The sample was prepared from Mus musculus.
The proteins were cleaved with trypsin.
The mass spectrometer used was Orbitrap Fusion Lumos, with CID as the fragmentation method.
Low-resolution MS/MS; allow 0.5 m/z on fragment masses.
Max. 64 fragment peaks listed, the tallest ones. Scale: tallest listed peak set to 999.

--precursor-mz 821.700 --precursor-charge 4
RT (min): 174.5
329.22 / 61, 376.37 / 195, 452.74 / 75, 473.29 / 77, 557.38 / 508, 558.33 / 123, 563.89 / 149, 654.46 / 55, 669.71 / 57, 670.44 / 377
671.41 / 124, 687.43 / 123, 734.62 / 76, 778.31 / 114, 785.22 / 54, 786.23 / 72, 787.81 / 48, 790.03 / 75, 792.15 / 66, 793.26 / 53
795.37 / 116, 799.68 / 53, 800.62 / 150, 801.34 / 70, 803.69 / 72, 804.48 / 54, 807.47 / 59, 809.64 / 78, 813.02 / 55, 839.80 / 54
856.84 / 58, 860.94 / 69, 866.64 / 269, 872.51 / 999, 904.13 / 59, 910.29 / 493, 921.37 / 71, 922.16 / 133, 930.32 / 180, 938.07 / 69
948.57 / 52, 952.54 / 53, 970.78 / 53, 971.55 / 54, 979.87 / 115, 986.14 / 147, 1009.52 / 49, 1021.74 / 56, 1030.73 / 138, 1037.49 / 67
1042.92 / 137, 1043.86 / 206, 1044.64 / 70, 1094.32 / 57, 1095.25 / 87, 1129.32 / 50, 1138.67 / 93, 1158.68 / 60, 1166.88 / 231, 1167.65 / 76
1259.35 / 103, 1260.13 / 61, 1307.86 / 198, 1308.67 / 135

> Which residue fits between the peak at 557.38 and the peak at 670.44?
The step is 113.06; leucine or isoleucine (L/I) has residue mass 113.08 and matches it.

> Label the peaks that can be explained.
b1 (329.22), y1 (376.37), y2 (473.29), b3 (557.38), b3+i (558.33), y7^2 (563.89), b4 (670.44), b4+i (671.41), y15^3 (687.43), y18^3 or b13-18^2 (778.31), y21^3 (872.51), y22^3 (910.29), y13^2 (930.32), b7 (952.54), y14^2 (979.87), y24^3 (986.14), b8 (1009.52), y18^2 (1166.88), y20^2 (1259.35), y21^2 (1307.86)

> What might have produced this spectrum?
[TMT6plex]-VLDIPGQGSETVFNIENDRNNLRPK[TMT6plex] (confidence 0.99)

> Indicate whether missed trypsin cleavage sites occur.
After R19; 1 in total.

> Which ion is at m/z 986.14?
Identity of m/z 986.14: y24^3 - the last 24 residues (LDIPGQGSETVFNIENDRNNLRPK), charge 3+.